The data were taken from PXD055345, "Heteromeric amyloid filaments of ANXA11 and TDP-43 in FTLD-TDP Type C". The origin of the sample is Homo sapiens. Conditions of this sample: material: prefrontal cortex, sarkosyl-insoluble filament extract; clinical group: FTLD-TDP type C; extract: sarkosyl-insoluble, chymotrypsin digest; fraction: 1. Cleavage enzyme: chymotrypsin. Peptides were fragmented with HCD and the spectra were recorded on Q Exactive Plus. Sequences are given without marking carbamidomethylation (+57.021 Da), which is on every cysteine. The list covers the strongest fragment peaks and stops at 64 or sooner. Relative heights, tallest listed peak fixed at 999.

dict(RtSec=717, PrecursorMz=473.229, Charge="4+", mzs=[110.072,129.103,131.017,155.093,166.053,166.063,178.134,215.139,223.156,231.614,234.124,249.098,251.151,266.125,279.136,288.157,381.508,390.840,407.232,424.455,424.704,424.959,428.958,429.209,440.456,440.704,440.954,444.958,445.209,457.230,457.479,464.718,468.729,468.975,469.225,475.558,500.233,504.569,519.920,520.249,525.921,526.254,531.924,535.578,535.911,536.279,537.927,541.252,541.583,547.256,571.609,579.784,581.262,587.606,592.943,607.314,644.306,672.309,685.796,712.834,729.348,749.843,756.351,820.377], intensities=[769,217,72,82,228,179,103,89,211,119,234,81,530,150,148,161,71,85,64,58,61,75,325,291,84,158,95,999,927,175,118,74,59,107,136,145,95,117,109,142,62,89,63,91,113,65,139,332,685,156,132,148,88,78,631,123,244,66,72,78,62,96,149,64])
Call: LHQSHEEREHAEKLM[Oxidation]
Certainty: very strong, 99%
Chemical formula: C78H124N26O27S; Share of listed intensity explained: 56%; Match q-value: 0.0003; From protein: Ferritin heavy chain (FTH1, P02794); Neutral mass: 1888.887 Da; Stretches of unproven order: E7-H10
Matched peaks:
m/z 444.958: y14^4+
m/z 445.209: y14^4+ 13C
m/z 110.072: imm H
m/z 592.943: y14^3+
m/z 251.151: b2
m/z 644.306: y10^2+
m/z 166.053: y1
m/z 223.156: a2
m/z 457.230: precursor-CH4SO^4+
m/z 547.256: y13^3+
m/z 756.351: y12^2+
m/z 279.136: y2
m/z 579.784: y9^2+
m/z 475.558: y11^3+
m/z 537.927: b13^3+
m/z 469.225: precursor-NH3^4+ 13C
m/z 607.314: y5
m/z 457.479: precursor-CH4SO^4+ 13C
m/z 504.569: y12^3+
m/z 468.975: precursor-NH3^4+
m/z 215.139: y2-CH4SO
m/z 712.834: y11^2+
m/z 536.279: y4
m/z 407.232: y3
m/z 820.377: y13^2+
m/z 468.729: precursor-H2O^4+